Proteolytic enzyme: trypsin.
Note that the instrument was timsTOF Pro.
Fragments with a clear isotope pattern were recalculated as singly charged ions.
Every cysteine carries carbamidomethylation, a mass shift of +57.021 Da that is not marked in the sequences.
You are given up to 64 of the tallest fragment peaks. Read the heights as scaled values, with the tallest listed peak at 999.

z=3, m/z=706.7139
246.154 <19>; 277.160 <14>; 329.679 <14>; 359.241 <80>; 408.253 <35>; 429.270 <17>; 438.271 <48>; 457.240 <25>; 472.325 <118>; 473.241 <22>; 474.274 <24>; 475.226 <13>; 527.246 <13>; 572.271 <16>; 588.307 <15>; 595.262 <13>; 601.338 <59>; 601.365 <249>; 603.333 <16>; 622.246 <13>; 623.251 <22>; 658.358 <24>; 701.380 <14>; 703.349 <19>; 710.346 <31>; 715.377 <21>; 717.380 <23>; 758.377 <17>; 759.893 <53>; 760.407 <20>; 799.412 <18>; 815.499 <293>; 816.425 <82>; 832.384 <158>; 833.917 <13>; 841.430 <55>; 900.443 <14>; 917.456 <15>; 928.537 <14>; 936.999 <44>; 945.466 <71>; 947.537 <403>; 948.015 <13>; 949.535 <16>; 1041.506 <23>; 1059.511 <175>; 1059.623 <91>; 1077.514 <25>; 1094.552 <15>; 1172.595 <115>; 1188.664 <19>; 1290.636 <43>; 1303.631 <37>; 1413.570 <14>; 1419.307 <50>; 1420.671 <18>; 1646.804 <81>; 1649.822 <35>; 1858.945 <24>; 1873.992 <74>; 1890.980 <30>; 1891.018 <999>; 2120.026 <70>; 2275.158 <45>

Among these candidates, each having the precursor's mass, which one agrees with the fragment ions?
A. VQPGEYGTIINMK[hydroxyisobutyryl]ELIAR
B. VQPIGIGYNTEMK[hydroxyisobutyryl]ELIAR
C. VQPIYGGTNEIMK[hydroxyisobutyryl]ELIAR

Choose C, VQPIYGGTNEIMK[hydroxyisobutyryl]ELIAR. Ion types: b and y; matched: 13 for A, 12 for B and 18 for C.

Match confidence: highly likely, 90%
What each peak is:
ion	m/z
y2	246.15
y3	359.24
y6^2+	408.25
b4	438.27
y4	472.33
int. MK[hydroxyisobutyryl]E	475.23
int. EIMK[hydroxyisobutyryl]	588.31
b5	601.34
y5	601.37
b6	658.36
b7	715.38
y6	815.50
b8	816.43
y7-18	928.54
b16^2+	937.00
b10-18	1041.51
b10	1059.51
y8	1059.62
b11	1172.60
y9	1188.66
b12	1303.63
b14	1646.80